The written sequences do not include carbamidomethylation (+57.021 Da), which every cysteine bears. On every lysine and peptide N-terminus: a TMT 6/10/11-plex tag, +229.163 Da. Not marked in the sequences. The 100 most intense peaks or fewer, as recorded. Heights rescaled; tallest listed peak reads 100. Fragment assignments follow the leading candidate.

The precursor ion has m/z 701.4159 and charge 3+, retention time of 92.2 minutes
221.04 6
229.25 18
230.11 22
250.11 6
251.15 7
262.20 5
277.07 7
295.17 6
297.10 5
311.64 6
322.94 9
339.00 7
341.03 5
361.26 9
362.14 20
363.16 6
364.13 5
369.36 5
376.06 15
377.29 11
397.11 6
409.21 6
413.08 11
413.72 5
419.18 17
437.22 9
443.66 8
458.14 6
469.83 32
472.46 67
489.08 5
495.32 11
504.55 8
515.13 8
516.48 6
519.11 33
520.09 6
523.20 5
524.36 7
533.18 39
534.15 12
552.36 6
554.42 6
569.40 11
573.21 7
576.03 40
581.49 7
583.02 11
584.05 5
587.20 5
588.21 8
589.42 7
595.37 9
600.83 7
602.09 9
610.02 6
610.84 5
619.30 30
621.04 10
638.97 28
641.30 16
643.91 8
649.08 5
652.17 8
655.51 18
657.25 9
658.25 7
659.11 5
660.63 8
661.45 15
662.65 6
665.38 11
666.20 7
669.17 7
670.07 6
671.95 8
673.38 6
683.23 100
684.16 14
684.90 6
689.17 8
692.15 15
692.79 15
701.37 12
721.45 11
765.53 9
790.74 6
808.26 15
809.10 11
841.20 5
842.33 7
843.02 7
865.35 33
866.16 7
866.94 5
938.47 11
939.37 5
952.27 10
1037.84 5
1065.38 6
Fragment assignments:
419.18: y3
533.18: y4
808.26: y6
865.35: y7
952.27: y8
1065.38: y9
583.02: y10^2+
641.30: b4
938.47: b7
469.83: b7^2+
519.11: b8^2+
576.03: b9^2+
619.30: b10^2+
721.45: b12^2+
638.97: b11-H2O^2+
534.15: y4 isotope
866.16: y7 isotope
939.37: b7 isotope
Sequence: ILQGVVVVLSGFQNPFR
ID confidence: 0.90
Calculated mass: 2101.2251 Da
Mass error: +0.4 ppm
Explained intensity: 30%
Cleavages seen: 9 of 16
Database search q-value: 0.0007
Organism: Homo sapiens
Precursor neutral mass: 2101.226 Da
Order not shown by the fragments: I1-G4, P15-R17

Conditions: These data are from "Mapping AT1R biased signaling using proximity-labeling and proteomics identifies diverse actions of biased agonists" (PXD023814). Organism of origin: Homo sapiens. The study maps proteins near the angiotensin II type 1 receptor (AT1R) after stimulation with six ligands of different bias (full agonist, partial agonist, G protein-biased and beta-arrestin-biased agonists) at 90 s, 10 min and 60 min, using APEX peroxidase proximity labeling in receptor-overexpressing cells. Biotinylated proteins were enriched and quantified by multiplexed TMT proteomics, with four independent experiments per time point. Sample conditions: material: cells (streptavidin-enriched proximity-labeled proteins); genotype: doxycycline-inducible AT1R-APEX overexpression; extract: biotin-streptavidin enrichment; method: TMT multiplexed labeling, Orbitrap. Peptides were produced with trypsin as the protease. Fragmentation: CID. Fragment masses are of low resolution, good to about 0.5 m/z.